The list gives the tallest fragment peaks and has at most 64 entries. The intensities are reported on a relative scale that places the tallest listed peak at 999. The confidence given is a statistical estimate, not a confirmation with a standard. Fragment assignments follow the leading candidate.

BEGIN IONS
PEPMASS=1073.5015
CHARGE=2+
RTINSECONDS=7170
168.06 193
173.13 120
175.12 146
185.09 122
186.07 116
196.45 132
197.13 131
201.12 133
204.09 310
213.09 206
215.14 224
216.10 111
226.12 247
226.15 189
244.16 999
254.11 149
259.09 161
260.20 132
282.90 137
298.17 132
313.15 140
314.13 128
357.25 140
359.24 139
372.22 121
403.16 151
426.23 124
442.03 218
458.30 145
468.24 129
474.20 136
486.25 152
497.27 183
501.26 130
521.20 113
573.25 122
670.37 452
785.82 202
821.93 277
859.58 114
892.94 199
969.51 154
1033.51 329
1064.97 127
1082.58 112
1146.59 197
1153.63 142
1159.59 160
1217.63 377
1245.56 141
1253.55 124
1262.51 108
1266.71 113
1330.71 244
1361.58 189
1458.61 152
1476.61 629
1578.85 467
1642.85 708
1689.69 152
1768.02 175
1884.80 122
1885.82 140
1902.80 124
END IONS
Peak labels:
244.16: y2+
357.25: y3+
458.30: y4+
670.37: y6+
1159.59: y11+
521.20: b4+
1262.51: b11+
1361.58: b12+
1476.61: b13+
226.15: y2-H2O+
1458.61: b13-H2O+
1884.80: b17-H2O+
1064.97: precursor-NH3++
314.13: int. PDT
Candidate: C[Pyro-carbamidomethyl]YITSQNHGFAVDPDTLPK (35%)
Neutral mass: 2144.988 Da

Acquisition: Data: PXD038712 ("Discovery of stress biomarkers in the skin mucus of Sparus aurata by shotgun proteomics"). The biological source of the sample is Sparus aurata. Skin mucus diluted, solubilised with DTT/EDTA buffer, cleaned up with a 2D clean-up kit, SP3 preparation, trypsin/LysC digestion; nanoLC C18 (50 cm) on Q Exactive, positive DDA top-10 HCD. Experimental condition: material: skin mucus; treatment: hypoxia. Proteins were subjected to digestion with trypsin. Data acquired on Q Exactive.